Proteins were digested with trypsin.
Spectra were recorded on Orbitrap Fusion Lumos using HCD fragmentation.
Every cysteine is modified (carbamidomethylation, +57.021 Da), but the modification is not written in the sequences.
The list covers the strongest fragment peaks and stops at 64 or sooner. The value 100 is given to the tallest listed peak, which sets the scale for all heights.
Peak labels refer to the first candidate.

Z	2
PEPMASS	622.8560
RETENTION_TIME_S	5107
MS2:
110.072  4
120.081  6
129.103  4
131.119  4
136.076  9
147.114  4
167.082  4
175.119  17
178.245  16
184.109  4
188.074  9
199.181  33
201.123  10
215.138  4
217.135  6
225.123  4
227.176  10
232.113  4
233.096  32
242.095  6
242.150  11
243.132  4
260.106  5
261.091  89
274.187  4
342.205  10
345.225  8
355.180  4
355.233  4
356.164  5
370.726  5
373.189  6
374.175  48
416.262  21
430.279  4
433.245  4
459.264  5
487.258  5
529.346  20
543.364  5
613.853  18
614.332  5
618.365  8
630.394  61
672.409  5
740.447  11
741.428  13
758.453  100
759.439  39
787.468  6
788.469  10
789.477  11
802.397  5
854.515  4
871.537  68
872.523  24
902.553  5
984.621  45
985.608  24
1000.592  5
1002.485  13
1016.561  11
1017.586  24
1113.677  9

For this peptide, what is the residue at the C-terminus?
Arginine, R.

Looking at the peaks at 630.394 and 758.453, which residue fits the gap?
Gap of 128.059 observed, consistent with residue mass 128.059 for glutamine (Q).

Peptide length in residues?
Its length is 11 residues.

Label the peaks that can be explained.
y1 175.119
y2 274.187
y3 345.225
y4 416.262
y5 529.346
y6 630.394
y7 758.453
y8 871.537
y9 984.621
b2 261.091
b3 374.175
b4 487.258
y7-H2O 740.447
y7-NH3 741.428
y7-H2O++ 370.726
y8-NH3 854.515
b3-H2O 356.164
a2 233.096
a4 459.264
precursor-H2O++ 613.853
internal LL-CO 199.181
internal TI 215.138
internal EL-H2O 225.123
internal LL 227.176
internal LQ 242.150
internal EL 243.132
internal LLQ 355.233

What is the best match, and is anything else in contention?
MELLQTIAAVR [confident, 99%]